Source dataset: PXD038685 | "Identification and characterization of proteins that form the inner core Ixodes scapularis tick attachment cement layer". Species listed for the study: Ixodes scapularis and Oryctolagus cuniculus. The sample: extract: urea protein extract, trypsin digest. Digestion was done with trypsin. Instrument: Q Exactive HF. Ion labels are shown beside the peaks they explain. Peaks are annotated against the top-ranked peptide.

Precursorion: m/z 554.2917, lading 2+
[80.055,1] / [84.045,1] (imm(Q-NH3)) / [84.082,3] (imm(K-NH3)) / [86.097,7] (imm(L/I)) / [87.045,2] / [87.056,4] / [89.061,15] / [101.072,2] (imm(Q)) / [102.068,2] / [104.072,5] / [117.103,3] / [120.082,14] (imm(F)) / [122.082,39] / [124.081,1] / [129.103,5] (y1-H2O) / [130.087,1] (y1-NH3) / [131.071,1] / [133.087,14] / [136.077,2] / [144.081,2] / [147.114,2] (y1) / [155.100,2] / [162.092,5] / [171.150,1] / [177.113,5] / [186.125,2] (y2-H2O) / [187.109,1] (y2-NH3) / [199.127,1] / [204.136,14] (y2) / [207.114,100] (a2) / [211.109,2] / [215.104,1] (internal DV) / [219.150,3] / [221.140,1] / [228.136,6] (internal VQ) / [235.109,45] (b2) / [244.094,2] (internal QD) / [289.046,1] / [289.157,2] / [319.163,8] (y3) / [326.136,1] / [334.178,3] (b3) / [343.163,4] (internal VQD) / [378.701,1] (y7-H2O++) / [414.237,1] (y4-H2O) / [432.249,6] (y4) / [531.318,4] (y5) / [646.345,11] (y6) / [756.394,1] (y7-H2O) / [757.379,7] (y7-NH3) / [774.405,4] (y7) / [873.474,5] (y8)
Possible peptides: {"SFVQDVLDGK": "very strong"}
PTMs: none | Formula: C49H78N12O17 | Monoisotopic mass: 1106.5608 Da | Explained intensity: 70% | Source protein: Protein disulfide-isomerase (8037869, B7Q9F1) | Position in protein: 339-348 | Organism: Ixodes scapularis | Precursor neutral mass: 1106.569 Da | Order not shown by the fragments: S1-F2